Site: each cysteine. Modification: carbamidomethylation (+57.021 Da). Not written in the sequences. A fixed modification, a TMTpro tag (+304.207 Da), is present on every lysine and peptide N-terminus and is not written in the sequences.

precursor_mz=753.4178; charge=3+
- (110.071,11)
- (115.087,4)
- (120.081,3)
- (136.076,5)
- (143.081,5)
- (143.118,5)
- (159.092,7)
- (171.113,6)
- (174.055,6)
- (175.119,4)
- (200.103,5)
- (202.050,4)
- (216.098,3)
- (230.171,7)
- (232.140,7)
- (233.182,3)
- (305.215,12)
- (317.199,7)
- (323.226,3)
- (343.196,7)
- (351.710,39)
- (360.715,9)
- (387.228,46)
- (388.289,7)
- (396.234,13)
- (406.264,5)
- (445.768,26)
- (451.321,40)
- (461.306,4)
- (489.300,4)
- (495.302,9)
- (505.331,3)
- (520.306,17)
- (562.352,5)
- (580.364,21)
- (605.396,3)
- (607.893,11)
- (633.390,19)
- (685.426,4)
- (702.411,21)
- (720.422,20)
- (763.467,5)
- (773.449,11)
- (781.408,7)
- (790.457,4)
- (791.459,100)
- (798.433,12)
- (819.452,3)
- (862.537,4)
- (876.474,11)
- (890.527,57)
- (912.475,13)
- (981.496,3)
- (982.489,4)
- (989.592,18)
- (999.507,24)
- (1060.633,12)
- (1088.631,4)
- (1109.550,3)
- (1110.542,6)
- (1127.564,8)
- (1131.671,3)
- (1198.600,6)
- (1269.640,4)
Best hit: TNLSAVVAAQSNW[Dioxidation]EK (confidence 0.90)
PTMs: dioxidation on W13; Chemical formula: C86[13C]14H162N22[15N]4O32; Calculated monoisotopic mass: 2257.2200 Da; Error: +5.1 ppm; Bonds covered: 14 of 14; Protein match: Signal recognition particle subunit SRP72 (SRP72, O76094); Observed mass: 2257.232 Da; Order not fixed by the main ion series: none
Annotation:
- (110.071,11) ?
- (115.087,4) internal-AA-CO
- (120.081,3) ?
- (136.076,5) ?
- (143.081,5) internal-AA
- (143.118,5) internal-AV-CO
- (159.092,7) Imm-W
- (171.113,6) internal-AV
- (174.055,6) ?
- (175.119,4) ?
- (200.103,5) internal-AQ
- (202.050,4) ?
- (216.098,3) internal-QS
- (230.171,7) ?
- (232.140,7) ?
- (233.182,3) ?
- (305.215,12) whole tag
- (317.199,7) ?
- (323.226,3) ?
- (343.196,7) ?
- (351.710,39) ?
- (360.715,9) ?
- (387.228,46) ?
- (388.289,7) ?
- (396.234,13) ?
- (406.264,5) b1
- (445.768,26) ?
- (451.321,40) y1
- (461.306,4) ?
- (489.300,4) ?
- (495.302,9) ?
- (505.331,3) ?
- (520.306,17) b2
- (562.352,5) y2-H2O
- (580.364,21) y2
- (605.396,3) a3
- (607.893,11) ?
- (633.390,19) b3
- (685.426,4) ?
- (702.411,21) b4-H2O
- (720.422,20) b4
- (763.467,5) a5
- (773.449,11) b5-H2O
- (781.408,7) y3-NH3
- (790.457,4) ?
- (791.459,100) b5
- (798.433,12) y3
- (819.452,3) ?
- (862.537,4) a6
- (876.474,11) ?
- (890.527,57) b6
- (912.475,13) y4
- (981.496,3) y5-H2O
- (982.489,4) y5-NH3
- (989.592,18) b7
- (999.507,24) y5
- (1060.633,12) b8
- (1088.631,4) ?
- (1109.550,3) y6-H2O
- (1110.542,6) y6-NH3
- (1127.564,8) y6
- (1131.671,3) b9
- (1198.600,6) y7
- (1269.640,4) y8

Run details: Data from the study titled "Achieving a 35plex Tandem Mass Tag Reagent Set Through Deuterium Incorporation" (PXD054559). Sample from Homo sapiens. Sample conditions: material: cells. The protease used was trypsin. Fragmentation type: HCD.